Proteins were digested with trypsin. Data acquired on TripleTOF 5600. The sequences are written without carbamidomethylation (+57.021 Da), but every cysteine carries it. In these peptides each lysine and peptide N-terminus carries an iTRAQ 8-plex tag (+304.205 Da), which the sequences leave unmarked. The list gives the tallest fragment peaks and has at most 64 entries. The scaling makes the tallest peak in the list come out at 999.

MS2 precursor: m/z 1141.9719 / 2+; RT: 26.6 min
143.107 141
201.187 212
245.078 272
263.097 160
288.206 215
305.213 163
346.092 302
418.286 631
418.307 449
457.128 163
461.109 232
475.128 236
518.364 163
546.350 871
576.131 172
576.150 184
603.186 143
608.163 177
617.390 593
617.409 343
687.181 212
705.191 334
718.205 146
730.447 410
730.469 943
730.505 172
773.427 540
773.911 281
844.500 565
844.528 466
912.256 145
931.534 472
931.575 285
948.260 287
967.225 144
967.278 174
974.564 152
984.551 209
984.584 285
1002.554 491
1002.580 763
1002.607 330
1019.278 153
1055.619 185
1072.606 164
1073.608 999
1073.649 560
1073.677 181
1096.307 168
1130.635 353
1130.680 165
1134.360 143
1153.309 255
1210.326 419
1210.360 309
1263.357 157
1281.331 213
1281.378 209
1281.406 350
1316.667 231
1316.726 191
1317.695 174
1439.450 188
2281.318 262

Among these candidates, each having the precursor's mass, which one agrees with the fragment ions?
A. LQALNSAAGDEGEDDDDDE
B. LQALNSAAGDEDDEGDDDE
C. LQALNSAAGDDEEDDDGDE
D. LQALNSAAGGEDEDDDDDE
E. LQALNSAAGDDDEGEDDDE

LQALNSAAGGEDEDDDDDE (D).

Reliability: secure, 99%
What each peak is: 245.078: y2-H2O, 305.213: cleaved tag, 418.286: b1, 461.109: int(DDDD), 475.128: y4-H2O, 518.364: a2, 546.350: b2, 608.163: y5, 617.390: b3, 705.191: y6-H2O, 730.469: b4, 844.528: b5, 931.534: b6, 967.278: y8, 984.584: b7-H2O, 1002.580: b7, 1055.619: b8-H2O, 1073.608: b8, 1096.307: y9, 1130.635: b9, 1153.309: y10, 1210.360: y11, 1263.357: y12-H2O, 1281.378: y12, 1316.726: b11, 1439.450: y14